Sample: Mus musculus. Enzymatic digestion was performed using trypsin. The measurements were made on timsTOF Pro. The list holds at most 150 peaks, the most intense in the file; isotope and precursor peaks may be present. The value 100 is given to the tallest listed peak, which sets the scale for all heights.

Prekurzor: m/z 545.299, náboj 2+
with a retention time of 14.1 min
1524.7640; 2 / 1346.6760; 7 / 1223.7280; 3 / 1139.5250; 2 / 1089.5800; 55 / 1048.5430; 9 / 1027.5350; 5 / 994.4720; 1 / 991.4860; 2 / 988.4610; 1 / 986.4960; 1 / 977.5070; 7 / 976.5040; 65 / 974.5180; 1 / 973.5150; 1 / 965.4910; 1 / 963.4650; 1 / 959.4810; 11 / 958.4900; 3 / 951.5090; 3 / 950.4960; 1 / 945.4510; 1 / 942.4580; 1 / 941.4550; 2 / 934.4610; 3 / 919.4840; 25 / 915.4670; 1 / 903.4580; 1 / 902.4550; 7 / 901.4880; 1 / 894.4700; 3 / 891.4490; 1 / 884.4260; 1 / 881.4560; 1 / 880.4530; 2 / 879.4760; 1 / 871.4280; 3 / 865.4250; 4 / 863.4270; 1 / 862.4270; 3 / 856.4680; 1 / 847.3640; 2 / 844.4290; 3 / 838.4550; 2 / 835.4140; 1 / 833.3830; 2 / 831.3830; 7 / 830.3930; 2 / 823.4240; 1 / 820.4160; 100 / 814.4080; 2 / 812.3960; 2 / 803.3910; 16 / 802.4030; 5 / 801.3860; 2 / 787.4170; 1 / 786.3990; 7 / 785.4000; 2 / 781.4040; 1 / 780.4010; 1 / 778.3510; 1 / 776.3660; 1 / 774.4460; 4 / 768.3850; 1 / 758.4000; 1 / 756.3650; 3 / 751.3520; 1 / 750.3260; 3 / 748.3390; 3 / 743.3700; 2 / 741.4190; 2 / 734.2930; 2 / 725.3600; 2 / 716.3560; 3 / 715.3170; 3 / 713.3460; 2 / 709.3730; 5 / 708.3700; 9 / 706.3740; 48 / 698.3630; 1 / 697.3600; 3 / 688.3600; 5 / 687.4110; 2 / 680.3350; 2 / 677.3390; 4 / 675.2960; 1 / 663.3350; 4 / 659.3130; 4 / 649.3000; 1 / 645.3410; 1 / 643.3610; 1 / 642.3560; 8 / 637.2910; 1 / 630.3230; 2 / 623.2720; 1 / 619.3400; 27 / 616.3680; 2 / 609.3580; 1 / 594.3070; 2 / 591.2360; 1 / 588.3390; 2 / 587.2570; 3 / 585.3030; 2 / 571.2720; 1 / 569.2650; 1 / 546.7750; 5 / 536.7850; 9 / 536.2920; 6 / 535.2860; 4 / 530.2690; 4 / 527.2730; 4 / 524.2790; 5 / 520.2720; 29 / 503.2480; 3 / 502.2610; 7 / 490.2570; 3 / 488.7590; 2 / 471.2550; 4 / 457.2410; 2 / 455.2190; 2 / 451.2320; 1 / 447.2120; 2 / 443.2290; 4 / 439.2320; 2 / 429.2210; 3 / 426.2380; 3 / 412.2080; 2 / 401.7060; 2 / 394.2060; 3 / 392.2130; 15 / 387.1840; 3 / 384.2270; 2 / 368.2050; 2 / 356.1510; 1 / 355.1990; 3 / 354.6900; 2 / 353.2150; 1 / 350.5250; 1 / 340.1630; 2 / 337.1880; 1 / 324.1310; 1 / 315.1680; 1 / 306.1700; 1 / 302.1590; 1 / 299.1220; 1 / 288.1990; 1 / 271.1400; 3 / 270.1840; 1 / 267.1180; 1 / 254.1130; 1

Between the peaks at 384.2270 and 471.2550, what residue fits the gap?
The gap amounts to 87.0280; the matching residue is serine (S) at residue mass 87.0320.

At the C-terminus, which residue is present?
Lysine, i.e. K.

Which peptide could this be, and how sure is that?
* IGVNSVQSASK, 0.99

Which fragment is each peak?
b3 = 270.1840, int(GVN) = 271.1400, int(SVQ) = 315.1680, b4 = 384.2270, y4 = 392.2130, y8-H2O(2+) = 401.7060, b5 = 471.2550, y10(2+) = 488.7590, y5-H2O = 502.2610, y5-NH3 = 503.2480, y5 = 520.2720, prec-H2O(2+) = 536.2920, prec-NH3(2+) = 536.7850, y6 = 619.3400, y7-H2O = 688.3600, y7 = 706.3740, b8-NH3 = 768.3850, y8-H2O = 802.4030, y8-NH3 = 803.3910, y8 = 820.4160, y9-NH3 = 902.4550, y9-NH3 isotope = 903.4580, y9 = 919.4840, y10-H2O = 958.4900, y10-NH3 = 959.4810, y10 = 976.5040, y10 isotope = 977.5070

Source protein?
Pleckstrin and Sec7 domain containing 3 (Psd3, Q8C0E9), residues 2 to 12.